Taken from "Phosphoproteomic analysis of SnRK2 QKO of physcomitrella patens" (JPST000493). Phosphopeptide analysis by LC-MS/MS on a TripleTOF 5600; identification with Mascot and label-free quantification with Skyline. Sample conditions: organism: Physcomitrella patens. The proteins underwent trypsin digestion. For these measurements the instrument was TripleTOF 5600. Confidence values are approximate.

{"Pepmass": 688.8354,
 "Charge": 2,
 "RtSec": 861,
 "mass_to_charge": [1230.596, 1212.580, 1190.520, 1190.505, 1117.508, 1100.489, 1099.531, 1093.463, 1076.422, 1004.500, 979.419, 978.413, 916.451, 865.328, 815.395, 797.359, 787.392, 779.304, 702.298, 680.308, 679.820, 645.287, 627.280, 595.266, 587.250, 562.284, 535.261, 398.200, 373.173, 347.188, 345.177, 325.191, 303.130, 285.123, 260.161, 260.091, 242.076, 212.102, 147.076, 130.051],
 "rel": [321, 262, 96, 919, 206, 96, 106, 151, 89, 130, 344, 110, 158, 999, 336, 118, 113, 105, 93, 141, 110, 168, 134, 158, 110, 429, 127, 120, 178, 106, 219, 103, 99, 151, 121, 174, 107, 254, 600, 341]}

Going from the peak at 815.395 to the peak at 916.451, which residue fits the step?
For a gap of 101.056, the match is threonine (T), with residue mass 101.048.

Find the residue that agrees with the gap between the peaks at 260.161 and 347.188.
Gap of 87.027 observed, consistent with residue mass 87.032 for serine (S).

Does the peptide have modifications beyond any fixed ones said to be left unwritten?
None to report.

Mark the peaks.
147.076 is y_1 +Q, 260.161 is y_2 +I, 347.188 is y_3 +S, 562.284 is y_5 +TN, 1004.500 is y_10, 260.091 is b_3 +DSG, 373.173 is b_4 +I, 645.287 is b_7 +GSQ, 702.298 is b_8 +G, 815.395 is b_9 +I, 916.451 is b_10 +T, 1117.508 is b_12 +NS, 1230.596 is b_13 +I, 130.051 is y_1-NH3, 242.076 is b_3-H2O, 627.280 is b_7-H2O, 1100.489 is b_12-NH3, 1212.580 is b_13-H2O, 345.177 is a_4, 787.392 is a_9, 679.820 is precursor-H2O 2+, 303.130 is TNS internal

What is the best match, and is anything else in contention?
{"DSGIGSQGITNSIQ": "near certain, 99%"}

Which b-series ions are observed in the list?
b3, b4, b7, b8, b9, b10, b12 and b13.

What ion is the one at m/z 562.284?
m/z 562.284 is y_5: the last 5 residues (TNSIQ), charge 1+.

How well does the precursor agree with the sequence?
The calculated m/z equals 688.8362; accordingly, the error equals -1.2 ppm.